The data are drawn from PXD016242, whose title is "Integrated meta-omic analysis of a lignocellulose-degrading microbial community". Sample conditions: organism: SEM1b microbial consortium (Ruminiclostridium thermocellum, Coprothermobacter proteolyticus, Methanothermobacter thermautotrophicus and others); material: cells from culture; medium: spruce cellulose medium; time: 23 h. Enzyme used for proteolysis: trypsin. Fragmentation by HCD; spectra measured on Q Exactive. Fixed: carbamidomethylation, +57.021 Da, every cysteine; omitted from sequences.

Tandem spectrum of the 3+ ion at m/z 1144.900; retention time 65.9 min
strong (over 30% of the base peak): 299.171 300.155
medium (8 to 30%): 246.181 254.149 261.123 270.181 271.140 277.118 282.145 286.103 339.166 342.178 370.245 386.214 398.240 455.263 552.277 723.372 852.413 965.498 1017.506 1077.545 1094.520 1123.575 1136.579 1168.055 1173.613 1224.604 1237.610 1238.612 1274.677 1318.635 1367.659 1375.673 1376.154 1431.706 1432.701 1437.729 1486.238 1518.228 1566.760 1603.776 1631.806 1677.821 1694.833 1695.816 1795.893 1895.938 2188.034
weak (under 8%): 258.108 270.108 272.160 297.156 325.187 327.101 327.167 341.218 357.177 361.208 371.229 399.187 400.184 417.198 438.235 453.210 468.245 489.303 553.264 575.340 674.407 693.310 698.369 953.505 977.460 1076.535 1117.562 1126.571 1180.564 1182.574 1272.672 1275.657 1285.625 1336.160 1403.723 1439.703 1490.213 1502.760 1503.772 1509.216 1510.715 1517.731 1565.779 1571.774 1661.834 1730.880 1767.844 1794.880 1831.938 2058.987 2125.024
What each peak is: 299.171 -> b3; 246.181 -> y2; 1695.816 -> y15; 1518.228 -> y27++; 723.372 -> y6; 1238.612 -> y11 M+1; 1376.154 -> y24++; 1437.729 -> y13; 1895.938 -> y17; 277.118 -> internal-FE; 1237.610 -> y11; 1168.055 -> y20++; 552.277 -> b6-NH3; 1173.613 -> y11-CH4SO; 965.498 -> y8; 1123.575 -> y10; 370.245 -> a4; 455.263 -> b5; 1432.701 -> y25++; 398.240 -> b4; 271.140 -> internal-VGN; 1566.760 -> y14; 1795.893 -> y16 M+1; 1318.635 -> y23++; 254.149 -> internal-SAL-H2O; 282.145 -> b3-NH3; 1631.806 -> y15-CH4SO; 1094.520 -> y19++; 852.413 -> y7; 342.178 -> internal-AVGN; 2188.034 -> y19; 1224.604 -> y21++; 1794.880 -> y16; 553.264 -> internal-LFEY; 1831.938 -> y17-CH4SO; 400.184 -> internal-GNID; 2058.987 -> y18; 272.160 -> internal-SAL; 1730.880 -> y16-CH4SO; 417.198 -> internal-IDST; 489.303 -> y4; 1509.216 -> y27-H2O++; 438.235 -> b5-NH3; 361.208 -> y3
Possible peptides:
1. VQAVGNIDSTLFEYTVEQ[+0.9840]TVNSALESM[+15.9949]KDVK, highly likely, 95%
Modifications: deamidation on Q18 and oxidation on M27
Share of listed intensity explained: 54%
Cleavages seen: 23 of 30
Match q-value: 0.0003
Organism: Coprothermobacter proteolyticus